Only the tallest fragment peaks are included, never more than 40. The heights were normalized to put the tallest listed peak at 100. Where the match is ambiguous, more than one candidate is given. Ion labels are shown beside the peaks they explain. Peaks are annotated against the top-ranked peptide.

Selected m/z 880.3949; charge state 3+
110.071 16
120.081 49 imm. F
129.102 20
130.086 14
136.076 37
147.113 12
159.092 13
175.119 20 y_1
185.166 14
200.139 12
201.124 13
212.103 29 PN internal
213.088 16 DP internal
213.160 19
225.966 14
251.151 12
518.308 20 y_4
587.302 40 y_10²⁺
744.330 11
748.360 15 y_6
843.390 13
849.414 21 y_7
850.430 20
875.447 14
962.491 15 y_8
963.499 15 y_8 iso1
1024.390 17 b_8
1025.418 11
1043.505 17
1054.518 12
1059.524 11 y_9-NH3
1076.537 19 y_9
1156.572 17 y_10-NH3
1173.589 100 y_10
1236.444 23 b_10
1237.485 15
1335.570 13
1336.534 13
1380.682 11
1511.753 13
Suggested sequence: FLQMC[+57.0215]NDDPDVMPNLTDDFPVR
Conf.: 90%
PTMs: carbamidomethylation on C5
Monoisotopic mass: 2638.1502 Da
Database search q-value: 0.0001
Order not shown by the fragments: F1-D8, P9-D10, V11-M12, F19-V21

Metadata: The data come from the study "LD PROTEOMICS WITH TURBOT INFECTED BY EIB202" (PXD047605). The sample analysed here came from Scophthalmus maximus. The sample: material: liver lipid droplets; time: 48 hours post-injection; treatment: PBS injection (control). The proteins had been digested by trypsin. Fragmentation was carried out by HCD, with Q Exactive HF as the instrument.